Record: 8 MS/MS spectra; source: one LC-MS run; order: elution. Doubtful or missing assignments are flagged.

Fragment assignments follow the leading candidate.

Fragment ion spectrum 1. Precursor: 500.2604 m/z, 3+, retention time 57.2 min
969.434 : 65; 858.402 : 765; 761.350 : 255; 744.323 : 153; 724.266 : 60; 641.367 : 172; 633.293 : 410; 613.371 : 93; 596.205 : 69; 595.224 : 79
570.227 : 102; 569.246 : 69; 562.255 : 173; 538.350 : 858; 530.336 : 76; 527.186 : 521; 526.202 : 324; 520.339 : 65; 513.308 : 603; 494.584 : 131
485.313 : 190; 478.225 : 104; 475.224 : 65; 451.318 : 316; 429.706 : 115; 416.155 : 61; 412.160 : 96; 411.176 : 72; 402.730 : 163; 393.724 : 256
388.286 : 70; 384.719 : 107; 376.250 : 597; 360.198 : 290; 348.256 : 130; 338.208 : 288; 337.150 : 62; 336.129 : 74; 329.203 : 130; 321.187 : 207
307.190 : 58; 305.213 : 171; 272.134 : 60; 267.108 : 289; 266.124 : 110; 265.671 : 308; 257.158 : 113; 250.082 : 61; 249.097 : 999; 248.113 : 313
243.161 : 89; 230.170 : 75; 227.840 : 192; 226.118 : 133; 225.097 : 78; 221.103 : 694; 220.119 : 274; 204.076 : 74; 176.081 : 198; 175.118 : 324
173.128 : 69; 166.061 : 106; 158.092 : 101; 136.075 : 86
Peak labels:
175.118	y1 +R
360.198	y3 +AN
475.224	y4 +D
562.255	y5 +S
633.293	y6 +A
761.350	y7 +Q
858.402	y8 +P
429.706	y8^2
376.250	b1 +(+304.21)-A
513.308	b2 +H
257.158	b2^2
641.367	b3 +Q
321.187	b3^2
158.092	y1-17
272.134	y2-17
744.323	y7-17
969.434	y9-17
348.256	a1
485.313	a2
613.371	a3
494.584	precursor-17^3
305.213	cleaved tag
Best match: (+304.21)-AHQPQASDANR
Certainty: 99%

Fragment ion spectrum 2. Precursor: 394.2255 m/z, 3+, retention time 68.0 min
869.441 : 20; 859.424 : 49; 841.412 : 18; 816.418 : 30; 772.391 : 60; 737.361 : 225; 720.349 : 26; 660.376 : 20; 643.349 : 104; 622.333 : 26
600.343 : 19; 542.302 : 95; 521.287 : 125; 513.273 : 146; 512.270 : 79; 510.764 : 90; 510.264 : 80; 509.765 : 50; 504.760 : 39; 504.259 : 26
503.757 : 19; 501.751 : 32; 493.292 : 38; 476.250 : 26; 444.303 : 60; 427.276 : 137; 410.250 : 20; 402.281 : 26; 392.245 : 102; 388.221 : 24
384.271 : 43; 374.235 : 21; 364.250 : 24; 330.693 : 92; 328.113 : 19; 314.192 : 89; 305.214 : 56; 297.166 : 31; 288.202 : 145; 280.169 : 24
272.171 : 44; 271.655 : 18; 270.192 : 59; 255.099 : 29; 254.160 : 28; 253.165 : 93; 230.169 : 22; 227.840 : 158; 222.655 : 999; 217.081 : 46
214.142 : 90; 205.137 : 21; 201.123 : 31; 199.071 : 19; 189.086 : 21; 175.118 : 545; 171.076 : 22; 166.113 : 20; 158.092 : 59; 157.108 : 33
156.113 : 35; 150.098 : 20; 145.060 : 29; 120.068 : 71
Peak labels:
175.118	y1 +R
166.113	y2^2 +R
444.303	y3 +L
222.655	y3^2
280.169	y4^2 +D
660.376	y5 +T
330.693	y5^2
392.245	b1 +(+304.21)-S
521.287	b2 +E
622.333	b3 +T
737.361	b4 +D
157.108	y1-18
158.092	y1-17
314.192	y2-17
427.276	y3-17
214.142	y3-17^2
542.302	y4-17
271.655	y4-17^2
643.349	y5-17
772.391	y6-17
364.250	a1
493.292	a2
388.221	precursor-18^3
189.086	int(TD-28)
199.071	int(TD-18)
217.081	int(TD)
270.192	int(LR)
305.214	cleaved tag
Best match: (+304.21)-SETDLRR
Certainty: 99%

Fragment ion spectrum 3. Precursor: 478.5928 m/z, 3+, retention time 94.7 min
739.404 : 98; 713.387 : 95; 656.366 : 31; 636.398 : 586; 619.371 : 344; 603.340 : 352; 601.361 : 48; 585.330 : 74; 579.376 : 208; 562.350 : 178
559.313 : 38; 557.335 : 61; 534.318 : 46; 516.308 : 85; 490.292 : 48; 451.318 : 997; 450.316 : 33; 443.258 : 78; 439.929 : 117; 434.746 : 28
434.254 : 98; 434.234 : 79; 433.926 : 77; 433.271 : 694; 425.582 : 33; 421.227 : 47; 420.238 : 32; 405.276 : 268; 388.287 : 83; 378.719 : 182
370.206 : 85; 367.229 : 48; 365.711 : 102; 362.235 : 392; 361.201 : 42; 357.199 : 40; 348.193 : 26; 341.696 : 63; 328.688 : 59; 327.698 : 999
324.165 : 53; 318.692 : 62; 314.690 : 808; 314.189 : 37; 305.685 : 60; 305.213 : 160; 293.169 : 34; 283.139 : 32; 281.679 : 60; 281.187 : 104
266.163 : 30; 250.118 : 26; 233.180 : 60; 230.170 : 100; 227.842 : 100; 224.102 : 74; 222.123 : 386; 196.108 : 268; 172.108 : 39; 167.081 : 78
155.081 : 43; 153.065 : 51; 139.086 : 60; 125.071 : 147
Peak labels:
451.318	y1 +K(+304.21)
579.376	y2 +Q
636.398	y3 +G
367.229	y4^2 +P
362.235	b1 +(+304.21)-G
433.271	b2 +A
534.318	b3 +T
562.350	y2-17
281.679	y2-17^2
619.371	y3-17
516.308	b3-18
603.340	b4-98
405.276	a2
155.081	int(PG)
283.139	int(PGQ)
305.213	cleaved tag
Best match: (+304.21)-GATS(+79.97)PGQK(+304.21)
Certainty: 98%

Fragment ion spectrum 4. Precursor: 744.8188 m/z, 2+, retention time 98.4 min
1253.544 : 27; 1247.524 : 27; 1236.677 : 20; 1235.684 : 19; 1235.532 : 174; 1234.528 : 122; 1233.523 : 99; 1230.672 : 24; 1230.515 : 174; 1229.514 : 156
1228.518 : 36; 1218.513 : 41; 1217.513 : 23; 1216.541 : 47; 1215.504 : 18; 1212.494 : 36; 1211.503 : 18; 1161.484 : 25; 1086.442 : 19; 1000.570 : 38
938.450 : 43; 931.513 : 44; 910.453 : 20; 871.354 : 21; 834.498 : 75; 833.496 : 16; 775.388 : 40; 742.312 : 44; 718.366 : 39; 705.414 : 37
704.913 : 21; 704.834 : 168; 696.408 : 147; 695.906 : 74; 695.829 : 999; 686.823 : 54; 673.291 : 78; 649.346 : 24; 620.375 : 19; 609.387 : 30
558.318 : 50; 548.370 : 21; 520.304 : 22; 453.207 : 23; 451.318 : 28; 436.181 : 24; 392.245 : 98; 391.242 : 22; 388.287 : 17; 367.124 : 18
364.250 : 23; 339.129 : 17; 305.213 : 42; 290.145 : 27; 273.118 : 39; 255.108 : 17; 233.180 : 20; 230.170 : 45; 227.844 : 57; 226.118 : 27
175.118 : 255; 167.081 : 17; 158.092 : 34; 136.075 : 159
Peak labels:
175.118	y1 +R
290.145	y2 +D
453.207	y3 +Y
673.291	y5 +GY
392.245	b1 +(+304.21)-S
520.304	b2 +Q
649.346	b3 +E
158.092	y1-17
273.118	y2-17
436.181	y3-17
742.312	y6-98
871.354	y7-98
718.366	b4-98
775.388	b5-98
938.450	b6-98
1216.541	b8-98
364.250	a1
695.829	precursor-98^2
136.075	imm(Y)
305.213	cleaved tag
Best match: (+304.21)-SQES(+79.97)GYYDR
Certainty: 99%

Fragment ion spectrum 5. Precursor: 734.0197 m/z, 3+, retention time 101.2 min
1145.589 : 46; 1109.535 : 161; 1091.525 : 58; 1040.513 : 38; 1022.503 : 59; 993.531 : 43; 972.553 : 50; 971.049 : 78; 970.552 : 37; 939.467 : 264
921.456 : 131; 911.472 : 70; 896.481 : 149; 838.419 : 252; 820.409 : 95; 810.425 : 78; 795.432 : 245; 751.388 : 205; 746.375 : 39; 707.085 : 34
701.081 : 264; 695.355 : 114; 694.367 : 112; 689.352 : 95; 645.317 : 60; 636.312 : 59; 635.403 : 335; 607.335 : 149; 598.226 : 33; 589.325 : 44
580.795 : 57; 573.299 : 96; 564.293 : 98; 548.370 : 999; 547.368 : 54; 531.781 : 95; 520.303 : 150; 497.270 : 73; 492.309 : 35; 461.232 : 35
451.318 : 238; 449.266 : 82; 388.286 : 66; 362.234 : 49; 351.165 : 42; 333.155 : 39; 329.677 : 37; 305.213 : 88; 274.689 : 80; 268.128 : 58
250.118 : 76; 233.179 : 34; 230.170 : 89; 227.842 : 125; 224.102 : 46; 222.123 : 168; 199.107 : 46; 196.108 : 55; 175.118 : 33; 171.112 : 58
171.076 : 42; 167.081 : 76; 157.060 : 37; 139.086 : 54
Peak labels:
451.318	y1 +K(+304.21)
548.370	y2 +P
274.689	y2^2
635.403	y3 +S
795.432	y4 +C(+57.02)
896.481	y5 +T
993.531	y6 +P
497.270	y6^2
362.234	b1 +(+304.21)-G
449.266	b2 +S
520.303	b3 +A
607.335	b4 +S
694.367	b5 +S
751.388	b6 +G
838.419	b7 +S
939.467	b8 +T
1040.513	b9 +T
531.781	y7-98^2
589.325	b4-18
820.409	b7-18
921.456	b8-18
1022.503	b9-18
1109.535	b10-98
492.309	a3
810.425	a7
911.472	a8
171.112	int(PT-28)
199.107	int(PT)
305.213	cleaved tag
Best match: (+304.21)-GSASSGSTTS(+79.97)PTC(+57.02)SPK(+304.21)
Certainty: 98%

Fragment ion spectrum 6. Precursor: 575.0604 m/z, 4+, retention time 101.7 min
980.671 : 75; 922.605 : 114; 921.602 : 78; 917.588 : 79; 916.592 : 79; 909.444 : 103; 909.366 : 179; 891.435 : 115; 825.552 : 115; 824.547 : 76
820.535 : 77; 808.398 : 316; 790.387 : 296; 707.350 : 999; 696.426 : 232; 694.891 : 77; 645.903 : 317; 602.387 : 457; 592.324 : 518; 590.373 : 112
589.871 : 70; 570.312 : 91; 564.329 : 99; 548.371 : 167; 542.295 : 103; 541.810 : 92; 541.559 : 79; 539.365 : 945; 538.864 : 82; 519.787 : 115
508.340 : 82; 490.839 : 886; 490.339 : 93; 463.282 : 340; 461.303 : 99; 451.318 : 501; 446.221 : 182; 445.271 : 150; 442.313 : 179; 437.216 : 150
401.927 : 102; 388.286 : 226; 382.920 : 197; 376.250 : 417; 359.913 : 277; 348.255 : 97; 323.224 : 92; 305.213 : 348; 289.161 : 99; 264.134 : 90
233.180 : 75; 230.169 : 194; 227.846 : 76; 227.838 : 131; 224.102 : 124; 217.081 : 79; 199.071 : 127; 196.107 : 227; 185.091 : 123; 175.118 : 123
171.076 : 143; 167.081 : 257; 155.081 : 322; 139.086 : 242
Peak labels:
451.318	y1 +K(+304.21)
442.313	y2^2 +K(+304.21)
980.671	y3 +P
490.839	y3^2
539.365	y4^2 +P
359.913	y4^3
694.891	y7^2 +SGS(+79.97)
376.250	b1 +(+304.21)-A
463.282	b2 +S
592.324	b3 +E
707.350	b4 +D
808.398	b5 +T
909.444	b6 +T
602.387	y6-98^2
645.903	y7-98^2
696.426	y8-98^2
445.271	b2-18
790.387	b5-18
891.435	b6-18
348.255	a1
564.329	a3
199.071	int(SE-18)
217.081	int(SE)
305.213	cleaved tag
Best match: (+304.21)-ASEDTTSGS(+79.97)PPK(+304.21)K(+304.21)
Certainty: 98%

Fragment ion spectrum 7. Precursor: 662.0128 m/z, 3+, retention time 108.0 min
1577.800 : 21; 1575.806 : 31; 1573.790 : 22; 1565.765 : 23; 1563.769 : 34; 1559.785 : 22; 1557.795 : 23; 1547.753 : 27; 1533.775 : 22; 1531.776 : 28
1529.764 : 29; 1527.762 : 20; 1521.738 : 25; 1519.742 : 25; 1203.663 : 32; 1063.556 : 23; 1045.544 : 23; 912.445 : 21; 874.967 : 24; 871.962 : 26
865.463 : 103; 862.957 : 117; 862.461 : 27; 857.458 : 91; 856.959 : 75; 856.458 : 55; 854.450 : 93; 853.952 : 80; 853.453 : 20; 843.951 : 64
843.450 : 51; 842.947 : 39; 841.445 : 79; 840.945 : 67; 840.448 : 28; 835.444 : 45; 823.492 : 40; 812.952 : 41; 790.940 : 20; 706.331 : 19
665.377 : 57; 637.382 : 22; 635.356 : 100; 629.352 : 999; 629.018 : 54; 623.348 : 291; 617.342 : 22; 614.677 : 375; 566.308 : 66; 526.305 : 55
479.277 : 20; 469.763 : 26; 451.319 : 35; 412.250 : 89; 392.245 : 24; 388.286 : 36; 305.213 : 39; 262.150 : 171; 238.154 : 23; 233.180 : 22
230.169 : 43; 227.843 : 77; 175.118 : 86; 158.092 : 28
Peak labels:
175.118	y1 +R
262.150	y2 +S
823.492	y4 +K(+304.21)E
412.250	y4^2
469.763	y5^2 +D
526.305	y6^2 +I
392.245	b1 +(+304.21)-S
479.277	b2 +S
566.308	b3 +S
665.377	b4 +V
158.092	y1-17
835.444	b6-98
1063.556	b8-98
812.952	b10-98^2
637.382	a4
629.352	precursor-98^3
305.213	cleaved tag
Best match: (+304.21)-SSSVTS(+79.97)IDK(+304.21)ESR
Certainty: 70%
Other contenders: (+304.21)-SSSVT(+79.97)SIDK(+304.21)ESR (prob. 30%)

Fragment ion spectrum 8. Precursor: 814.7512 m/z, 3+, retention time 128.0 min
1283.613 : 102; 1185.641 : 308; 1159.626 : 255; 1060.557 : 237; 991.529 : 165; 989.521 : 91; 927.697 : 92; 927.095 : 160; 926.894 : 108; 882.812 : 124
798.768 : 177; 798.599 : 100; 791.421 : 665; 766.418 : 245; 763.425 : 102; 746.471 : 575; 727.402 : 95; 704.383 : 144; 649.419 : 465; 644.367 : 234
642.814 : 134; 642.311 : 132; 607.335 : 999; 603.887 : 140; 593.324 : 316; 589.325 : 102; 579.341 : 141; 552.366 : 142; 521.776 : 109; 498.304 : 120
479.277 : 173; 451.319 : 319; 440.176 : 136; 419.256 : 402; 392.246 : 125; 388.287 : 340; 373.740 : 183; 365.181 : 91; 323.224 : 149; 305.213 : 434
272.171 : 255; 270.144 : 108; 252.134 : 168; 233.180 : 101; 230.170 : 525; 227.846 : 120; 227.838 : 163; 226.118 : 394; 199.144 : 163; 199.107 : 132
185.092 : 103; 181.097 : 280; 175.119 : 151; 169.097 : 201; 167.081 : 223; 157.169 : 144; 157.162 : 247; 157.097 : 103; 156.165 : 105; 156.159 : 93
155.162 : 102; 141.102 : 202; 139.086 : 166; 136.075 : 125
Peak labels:
451.319	y1 +K(+304.21)
552.366	y2 +T
649.419	y3 +P
746.471	y4 +P
373.740	y4^2
1283.613	y9
642.311	y9^2
392.246	b1 +(+304.21)-S
479.277	b2 +S
607.335	b3 +Q
704.383	b4 +P
791.421	b5 +S
989.521	b7 +PT
1060.557	b8 +A
1159.626	b9 +V
1185.641	y9-98
593.324	y9-98^2
589.325	b3-18
579.341	a3
763.425	a5
141.102	int(PA-28)
157.097	int(PS-28)
167.081	int(PS-18)
169.097	int(PA)
181.097	int(PT-18)
185.092	int(PS)
199.107	int(PT)
226.118	int(QP)
252.134	int(PTA-18)
270.144	int(PTA)
305.213	cleaved tag
642.814	y9^2+i
Best match: (+304.21)-SSQPSPTAVPASDS(+79.97)PPTK(+304.21)
Certainty: 70%
Other contenders: (+304.21)-SSQPSPTAVPAS(+79.97)DSPPTK(+304.21) (prob. 30%)

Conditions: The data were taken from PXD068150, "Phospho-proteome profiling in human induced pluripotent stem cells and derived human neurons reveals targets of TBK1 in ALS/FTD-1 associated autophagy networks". Taxon: Homo sapiens. Recorded for this sample: method: TMTpro 18-plex, Orbitrap HCD MS2. Digestion was done with trypsin. Tandem mass spectra were obtained by HCD.